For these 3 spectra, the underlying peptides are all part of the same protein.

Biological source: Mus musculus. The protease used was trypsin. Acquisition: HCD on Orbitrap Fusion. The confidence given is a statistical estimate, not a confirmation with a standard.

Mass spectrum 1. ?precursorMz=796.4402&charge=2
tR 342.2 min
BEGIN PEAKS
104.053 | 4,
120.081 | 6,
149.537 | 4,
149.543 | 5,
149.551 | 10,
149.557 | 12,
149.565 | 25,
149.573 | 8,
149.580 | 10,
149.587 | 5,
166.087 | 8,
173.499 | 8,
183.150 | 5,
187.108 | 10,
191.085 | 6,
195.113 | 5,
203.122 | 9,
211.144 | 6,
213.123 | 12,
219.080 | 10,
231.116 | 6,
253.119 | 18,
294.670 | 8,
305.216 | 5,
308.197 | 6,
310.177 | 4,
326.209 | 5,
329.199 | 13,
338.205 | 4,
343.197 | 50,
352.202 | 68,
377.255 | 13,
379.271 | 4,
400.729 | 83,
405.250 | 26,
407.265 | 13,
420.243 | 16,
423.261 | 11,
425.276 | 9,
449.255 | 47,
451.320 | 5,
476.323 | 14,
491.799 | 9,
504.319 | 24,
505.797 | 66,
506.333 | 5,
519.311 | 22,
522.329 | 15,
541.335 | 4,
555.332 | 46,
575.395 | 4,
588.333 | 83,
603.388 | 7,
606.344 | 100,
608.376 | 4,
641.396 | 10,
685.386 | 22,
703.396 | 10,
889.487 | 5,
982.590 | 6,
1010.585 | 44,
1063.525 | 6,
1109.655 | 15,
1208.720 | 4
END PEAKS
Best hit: [TMTpro]-DVSPPPLVVMSF
Certainty: confident, 99%
Ion assignments: 104.05 -> imm M, 120.08 -> imm F, 166.09 -> y1, 253.12 -> y2, 305.22 -> intact tag, 308.20 -> PPL internal, 405.25 -> PPPL internal, 407.27 -> PPLV internal, 420.24 -> b1, 504.32 -> PPPLV internal, 506.33 -> PPLVV internal, 519.31 -> b2, 588.33 -> b3-H2O, 603.39 -> PPPLVV internal, 606.34 -> b3, 685.39 -> b4-H2O, 703.40 -> b4, 889.49 -> y8, 982.59 -> a7, 1010.59 -> b7, 1109.66 -> b8, 1208.72 -> b9

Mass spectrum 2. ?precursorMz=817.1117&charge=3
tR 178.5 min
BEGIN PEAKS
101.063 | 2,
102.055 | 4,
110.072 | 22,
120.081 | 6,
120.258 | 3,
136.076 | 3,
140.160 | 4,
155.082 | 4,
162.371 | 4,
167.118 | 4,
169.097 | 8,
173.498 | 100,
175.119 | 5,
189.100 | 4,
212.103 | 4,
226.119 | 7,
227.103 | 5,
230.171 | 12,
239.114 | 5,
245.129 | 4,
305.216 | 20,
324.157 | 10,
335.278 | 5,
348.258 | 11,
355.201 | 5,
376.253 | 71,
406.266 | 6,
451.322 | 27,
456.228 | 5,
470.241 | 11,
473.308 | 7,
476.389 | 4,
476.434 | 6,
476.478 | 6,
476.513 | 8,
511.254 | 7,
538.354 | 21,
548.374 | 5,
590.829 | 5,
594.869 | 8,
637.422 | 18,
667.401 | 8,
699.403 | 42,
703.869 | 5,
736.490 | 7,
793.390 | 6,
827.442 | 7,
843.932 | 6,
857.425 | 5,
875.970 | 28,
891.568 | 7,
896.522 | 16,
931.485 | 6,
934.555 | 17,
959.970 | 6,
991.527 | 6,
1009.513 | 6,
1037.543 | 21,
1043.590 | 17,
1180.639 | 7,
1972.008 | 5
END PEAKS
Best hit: [TMTpro]-APPEPPFQTHFC[Carbamidomethyl]VVSK[TMTpro]
Certainty: confident, 99%
Ion assignments: 102.06 -> imm E, 110.07 -> imm H, 120.08 -> imm F, 227.10 -> PE internal, 239.11 -> TH internal, 245.13 -> PF internal, 305.22 -> intact tag, 324.16 -> PPE internal, 348.26 -> a1, 376.25 -> b1, 451.32 -> y1, 470.24 -> PPFQ internal, 473.31 -> b2, 538.35 -> y2, 590.83 -> y7²⁺, 637.42 -> y3, 699.40 -> b4, 703.87 -> b10²⁺, 736.49 -> y4, 827.44 -> y11²⁺, 857.43 -> b12²⁺, 875.97 -> y12²⁺, 896.52 -> y5, 931.49 -> y13-H2O²⁺, 1037.54 -> y15²⁺, 1043.59 -> y6, 1180.64 -> y7

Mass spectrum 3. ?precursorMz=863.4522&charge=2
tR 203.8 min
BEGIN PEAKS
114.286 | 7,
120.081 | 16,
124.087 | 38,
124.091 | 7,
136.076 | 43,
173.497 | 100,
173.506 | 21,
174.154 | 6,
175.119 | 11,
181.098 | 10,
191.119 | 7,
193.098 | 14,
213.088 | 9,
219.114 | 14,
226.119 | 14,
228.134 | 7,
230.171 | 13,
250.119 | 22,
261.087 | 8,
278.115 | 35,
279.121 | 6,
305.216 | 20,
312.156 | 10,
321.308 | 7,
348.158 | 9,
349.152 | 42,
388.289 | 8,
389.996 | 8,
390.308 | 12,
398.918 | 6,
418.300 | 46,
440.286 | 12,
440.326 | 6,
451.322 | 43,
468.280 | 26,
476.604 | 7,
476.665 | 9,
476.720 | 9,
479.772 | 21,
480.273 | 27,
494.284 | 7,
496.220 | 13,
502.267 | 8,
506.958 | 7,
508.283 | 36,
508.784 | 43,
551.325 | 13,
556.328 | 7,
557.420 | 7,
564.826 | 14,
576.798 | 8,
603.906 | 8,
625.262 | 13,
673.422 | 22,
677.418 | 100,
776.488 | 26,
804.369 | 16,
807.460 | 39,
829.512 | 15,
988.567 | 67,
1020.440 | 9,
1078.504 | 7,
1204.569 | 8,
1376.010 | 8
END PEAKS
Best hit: NYAFEIPDVPEK[TMTpro]
Certainty: confident, 99%
Ion assignments: 120.08 -> imm F, 136.08 -> imm Y, 250.12 -> a2, 261.09 -> b2-NH3, 278.12 -> b2, 305.22 -> intact tag, 312.16 -> PDV internal, 348.16 -> AFE internal, 349.15 -> b3, 451.32 -> y1, 496.22 -> b4, 551.33 -> y7²⁺, 625.26 -> b5, 677.42 -> y3, 776.49 -> y4, 988.57 -> y6

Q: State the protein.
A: DNA polymerase alpha catalytic subunit (Pola1, P33609).

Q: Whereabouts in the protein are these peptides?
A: NYAFEIPDVPEK (442-453), DVSPPPLVVMSF (535-546), APPEPPFQTHFCVVSK (577-592).

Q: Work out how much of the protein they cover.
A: They cover 40 of 1465 residues (3%).